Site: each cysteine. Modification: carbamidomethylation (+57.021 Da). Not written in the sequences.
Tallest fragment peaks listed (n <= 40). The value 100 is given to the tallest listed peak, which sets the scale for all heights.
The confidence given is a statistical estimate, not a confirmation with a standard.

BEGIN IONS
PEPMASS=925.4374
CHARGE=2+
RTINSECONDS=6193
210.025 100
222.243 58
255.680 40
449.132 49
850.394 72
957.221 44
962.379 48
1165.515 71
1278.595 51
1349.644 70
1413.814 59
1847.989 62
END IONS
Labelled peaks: 850.394 is y(6); 1165.515 is y(8); 1349.644 is y(10); 1278.595 is y(9)
Proposed sequence: SNEGLALWEKYCHSR
Certainty: 90%
Competing matches: none
Modified residues: only the fixed ones
Theoretical neutral mass: 1848.8577 Da
Matched intensity: 36%
Cleavages seen: 4 of 14
Protein: Uncharacterized protein (ECC02_000126, A0A7J6YIU3)
Location: 133-147
Organism: Trypanosoma cruzi
Measured neutral mass: 1848.860 Da

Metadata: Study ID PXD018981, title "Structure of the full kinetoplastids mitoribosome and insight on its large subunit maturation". Organisms in this study: Leishmania tarentolae and Trypanosoma cruzi cruzi. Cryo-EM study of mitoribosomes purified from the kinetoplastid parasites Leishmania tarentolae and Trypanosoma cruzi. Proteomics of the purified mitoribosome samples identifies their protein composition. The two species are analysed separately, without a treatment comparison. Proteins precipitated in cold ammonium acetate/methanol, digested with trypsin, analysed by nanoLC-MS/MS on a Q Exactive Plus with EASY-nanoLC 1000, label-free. Digestion protease: trypsin.